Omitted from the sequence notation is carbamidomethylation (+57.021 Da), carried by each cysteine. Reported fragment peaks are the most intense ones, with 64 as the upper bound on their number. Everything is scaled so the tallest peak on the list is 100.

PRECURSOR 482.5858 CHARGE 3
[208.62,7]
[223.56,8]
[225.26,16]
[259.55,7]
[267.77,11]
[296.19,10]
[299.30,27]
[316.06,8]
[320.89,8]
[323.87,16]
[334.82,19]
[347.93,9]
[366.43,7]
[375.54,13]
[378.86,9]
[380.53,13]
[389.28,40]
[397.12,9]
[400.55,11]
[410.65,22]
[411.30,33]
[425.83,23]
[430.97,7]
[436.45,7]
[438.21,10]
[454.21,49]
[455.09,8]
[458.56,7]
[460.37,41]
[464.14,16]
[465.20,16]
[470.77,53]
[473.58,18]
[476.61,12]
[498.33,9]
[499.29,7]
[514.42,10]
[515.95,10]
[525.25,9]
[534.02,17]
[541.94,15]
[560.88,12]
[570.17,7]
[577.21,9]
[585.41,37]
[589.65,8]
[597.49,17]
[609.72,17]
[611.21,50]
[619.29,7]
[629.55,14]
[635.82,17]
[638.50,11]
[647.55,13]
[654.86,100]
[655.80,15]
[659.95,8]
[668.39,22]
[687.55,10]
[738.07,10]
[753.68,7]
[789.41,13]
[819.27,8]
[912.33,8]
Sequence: HSTAHLMAHALTR
Reliability: 99%
Modified residues: none
Monoisotopic mass: 1444.7358 Da
Bond coverage: 10 of 12
Species: Trichococcus patagoniensis
Order taken from the database: L11-R13
Fragment ions:
[208.62,7] = n/a
[223.56,8] = n/a
[225.26,16] = b2
[259.55,7] = n/a
[267.77,11] = b5^2
[296.19,10] = n/a
[299.30,27] = n/a
[316.06,8] = n/a
[320.89,8] = n/a
[323.87,16] = n/a
[334.82,19] = y6^2
[347.93,9] = n/a
[366.43,7] = n/a
[375.54,13] = n/a
[378.86,9] = n/a
[380.53,13] = n/a
[389.28,40] = y3
[397.12,9] = b4
[400.55,11] = y7^2
[410.65,22] = n/a
[411.30,33] = n/a
[425.83,23] = n/a
[430.97,7] = n/a
[436.45,7] = n/a
[438.21,10] = n/a
[454.21,49] = n/a
[455.09,8] = n/a
[458.56,7] = n/a
[460.37,41] = y4
[464.14,16] = n/a
[465.20,16] = n/a
[470.77,53] = n/a
[473.58,18] = n/a
[476.61,12] = n/a
[498.33,9] = n/a
[499.29,7] = n/a
[514.42,10] = n/a
[515.95,10] = n/a
[525.25,9] = y9^2
[534.02,17] = n/a
[541.94,15] = n/a
[560.88,12] = y10^2
[570.17,7] = n/a
[577.21,9] = n/a
[585.41,37] = n/a
[589.65,8] = n/a
[597.49,17] = y5
[609.72,17] = n/a
[611.21,50] = y11^2
[619.29,7] = n/a
[629.55,14] = n/a
[635.82,17] = n/a
[638.50,11] = n/a
[647.55,13] = b6
[654.86,100] = y12^2
[655.80,15] = n/a
[659.95,8] = n/a
[668.39,22] = y6
[687.55,10] = n/a
[738.07,10] = n/a
[753.68,7] = n/a
[789.41,13] = n/a
[819.27,8] = n/a
[912.33,8] = n/a

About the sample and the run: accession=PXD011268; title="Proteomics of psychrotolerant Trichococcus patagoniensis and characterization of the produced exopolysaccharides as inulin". The sample was obtained from Trichococcus patagoniensis. Digestion enzyme: trypsin. The mass spectrometer used was LTQ Orbitrap, with CID as the fragmentation method. Fragment m/z values are accurate only to about 0.5.